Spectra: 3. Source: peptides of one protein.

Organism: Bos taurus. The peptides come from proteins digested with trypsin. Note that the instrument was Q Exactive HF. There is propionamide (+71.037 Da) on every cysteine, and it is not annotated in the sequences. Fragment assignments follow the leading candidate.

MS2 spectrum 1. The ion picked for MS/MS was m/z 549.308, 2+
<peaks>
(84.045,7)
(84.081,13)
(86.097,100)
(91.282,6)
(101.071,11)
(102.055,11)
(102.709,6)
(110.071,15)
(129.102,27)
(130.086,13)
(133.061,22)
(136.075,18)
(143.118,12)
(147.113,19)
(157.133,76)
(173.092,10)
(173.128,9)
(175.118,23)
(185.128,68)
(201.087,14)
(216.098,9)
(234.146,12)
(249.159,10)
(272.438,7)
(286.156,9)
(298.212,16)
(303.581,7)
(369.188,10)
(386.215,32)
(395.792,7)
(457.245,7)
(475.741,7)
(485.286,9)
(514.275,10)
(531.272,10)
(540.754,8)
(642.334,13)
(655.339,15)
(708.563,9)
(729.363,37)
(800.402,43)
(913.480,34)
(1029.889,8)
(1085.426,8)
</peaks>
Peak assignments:
Q-NH3 immonium: 84.05
L/I immonium: 86.10
Q immonium: 101.07
a2+: 157.13
y1+: 175.12
b2+: 185.13
SQ internal: 216.10
b3+: 298.21
y3-NH3+: 369.19
y3+: 386.22
y8++: 457.25
y4+: 514.28
y5+: 642.33
y6+: 729.36
y7+: 800.40
y8+: 913.48
Likeliest peptide: AILASQQPNR, firm, 99%

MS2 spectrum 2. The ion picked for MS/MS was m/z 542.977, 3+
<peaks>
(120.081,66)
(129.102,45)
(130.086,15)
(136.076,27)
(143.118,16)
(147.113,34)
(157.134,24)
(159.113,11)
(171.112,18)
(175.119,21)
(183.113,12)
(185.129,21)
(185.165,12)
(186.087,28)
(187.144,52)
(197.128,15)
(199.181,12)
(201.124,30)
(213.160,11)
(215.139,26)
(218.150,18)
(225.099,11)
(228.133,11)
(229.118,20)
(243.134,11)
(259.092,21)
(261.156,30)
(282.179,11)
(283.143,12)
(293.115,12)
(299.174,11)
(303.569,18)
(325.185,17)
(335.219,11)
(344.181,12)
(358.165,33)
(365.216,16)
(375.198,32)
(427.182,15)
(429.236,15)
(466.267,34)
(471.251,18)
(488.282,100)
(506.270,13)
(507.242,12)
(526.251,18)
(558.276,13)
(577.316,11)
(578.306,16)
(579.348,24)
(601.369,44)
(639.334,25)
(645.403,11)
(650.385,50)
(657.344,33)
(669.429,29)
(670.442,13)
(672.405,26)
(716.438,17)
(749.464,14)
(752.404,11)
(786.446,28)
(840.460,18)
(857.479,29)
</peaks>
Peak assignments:
y1-H2O+: 129.10
y1-NH3+: 130.09
y1+: 147.11
b2-H2O+: 183.11
b2+: 201.12
y2+: 261.16
b3-H2O+: 282.18
y3+: 375.20
b4+: 429.24
y4-NH3+: 471.25
y4+: 488.28
b5+: 558.28
y5+: 601.37
b6-H2O+: 639.33
b6+: 657.34
y6+: 672.41
y7+: 786.45
y8-NH3+: 840.46
y8+: 857.48
Likeliest peptide: LSVEEVIANAILNNK, good, 90%

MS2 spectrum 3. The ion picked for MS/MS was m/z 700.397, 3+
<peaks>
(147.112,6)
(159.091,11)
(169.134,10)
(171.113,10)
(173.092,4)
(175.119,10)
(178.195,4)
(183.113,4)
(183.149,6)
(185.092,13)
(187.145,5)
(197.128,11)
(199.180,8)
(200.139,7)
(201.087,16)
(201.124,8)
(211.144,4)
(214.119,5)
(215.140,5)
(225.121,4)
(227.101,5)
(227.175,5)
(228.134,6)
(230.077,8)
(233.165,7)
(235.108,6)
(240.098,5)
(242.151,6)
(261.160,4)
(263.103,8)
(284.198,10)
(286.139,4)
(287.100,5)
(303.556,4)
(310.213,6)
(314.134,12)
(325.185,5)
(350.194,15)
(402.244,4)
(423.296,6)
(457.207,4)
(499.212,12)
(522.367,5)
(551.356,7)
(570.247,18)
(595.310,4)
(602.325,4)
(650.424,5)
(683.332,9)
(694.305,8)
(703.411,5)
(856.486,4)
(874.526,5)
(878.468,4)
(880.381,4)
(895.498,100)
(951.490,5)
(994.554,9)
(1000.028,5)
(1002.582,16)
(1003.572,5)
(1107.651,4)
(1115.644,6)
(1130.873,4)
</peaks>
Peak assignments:
PV-CO internal: 169.13
AV internal: 171.11
AE-CO internal: 173.09
y1+: 175.12
LP-CO internal: 183.15
b2+: 185.09
PV internal: 197.13
LL-CO internal: 199.18
AE internal: 201.09
LP internal: 211.14
LL internal: 227.18
AVG internal: 228.13
GAL internal: 242.15
a3+: 286.14
LPV internal: 310.21
b3+: 314.13
y7++: 350.19
y4+: 402.24
LPVL internal: 423.30
b5+: 499.21
PVLLV internal: 522.37
b6+: 570.25
y6+: 602.33
b7+: 683.33
y9-NH3+: 878.47
y9+: 895.50
y10+: 994.55
y11+: 1107.65
Likeliest peptide: (+42.01)-AAEQGALPVLLVPVPAEAVGR, firm, 99%

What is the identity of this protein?
SPG11 vesicle trafficking associated, spatacsin (SPG11, F1MEB4).